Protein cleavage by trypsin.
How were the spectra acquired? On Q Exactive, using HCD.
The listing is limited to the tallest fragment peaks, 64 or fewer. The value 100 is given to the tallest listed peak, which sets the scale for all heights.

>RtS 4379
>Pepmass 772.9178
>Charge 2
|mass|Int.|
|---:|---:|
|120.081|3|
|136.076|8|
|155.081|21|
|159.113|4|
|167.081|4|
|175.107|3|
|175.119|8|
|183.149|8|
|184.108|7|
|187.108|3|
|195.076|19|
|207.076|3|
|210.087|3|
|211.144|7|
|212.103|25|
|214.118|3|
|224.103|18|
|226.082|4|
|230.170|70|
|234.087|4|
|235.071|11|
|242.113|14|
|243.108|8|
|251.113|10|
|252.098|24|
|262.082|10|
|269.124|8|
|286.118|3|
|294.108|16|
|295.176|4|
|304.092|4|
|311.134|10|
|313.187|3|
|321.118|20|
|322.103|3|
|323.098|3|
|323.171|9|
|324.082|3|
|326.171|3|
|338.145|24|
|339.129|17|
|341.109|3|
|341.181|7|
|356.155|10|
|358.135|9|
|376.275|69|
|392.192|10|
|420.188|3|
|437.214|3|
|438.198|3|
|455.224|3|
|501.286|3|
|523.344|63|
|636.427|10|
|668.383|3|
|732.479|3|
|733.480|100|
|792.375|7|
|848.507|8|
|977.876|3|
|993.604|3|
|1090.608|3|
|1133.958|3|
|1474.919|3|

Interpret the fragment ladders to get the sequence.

The precursor ion at m/z 772.9178 carries charge 2+, so its neutral mass is 1543.821 Da.

Reading from the C-terminal end, the y series starts at water plus a proton (19.018):
y1 376.275: +357.257 = K(+229.16)
y2 523.344: +147.069 = F
y3 636.427: +113.083 = L/I
y4 733.480: +97.053 = P
y5 848.507: +115.027 = D
y7 1090.608: +242.101 = possibly N + Q (order not shown)
From the final y ion to the whole peptide (MH+): 454.22 = residues not identified by this step

b ladder from the N-terminus, baseline proton = 1.007:
b2 212.103: +211.096 = possibly N + P (order not shown)
b3 269.124: +57.021 = G
b4 356.155: +87.031 = S
b5 455.224: +99.069 = V

Together the steps give [gap 211.096]GSV[gap 242.101]DPLFK(+229.16), with each open stretch written as its mass. Read L as L or I.

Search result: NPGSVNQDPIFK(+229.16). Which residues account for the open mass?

211.096 Da is NP, whose residues add up to 211.096.
242.101 Da is NQ, whose residues add up to 242.102.
The peptide's calculated mass is 1543.820 Da.

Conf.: firm
Interpreted peaks: 120.081 [Imm-F]; 155.081 [int. PG]; 159.113 [int. SV-CO]; 183.149 [int. PI-CO]; 184.108 [a2]; 187.108 [int. SV]; 195.076 [b2-NH3]; 211.144 [int. PI]; 212.103 [b2]; 214.118 [int. VN]; 224.103 [int. PGS-H2O]; 230.170 [tag ion]; 242.113 [int. PGS]; 243.108 [int. NQ]; 251.113 [b3-H2O]; 252.098 [b3-NH3]; 269.124 [b3]; 326.171 [int. DPI]; 338.145 [b4-H2O]; 339.129 [b4-NH3]; 341.181 [int. PGSV]; 356.155 [b4]; 358.135 [int. NQD]; 376.275 [y1]; 437.214 [b5-H2O]; 438.198 [b5-NH3]; 455.224 [b5]; 523.344 [y2]; 636.427 [y3]; 733.480 [y4]; 848.507 [y5]; 1090.608 [y7]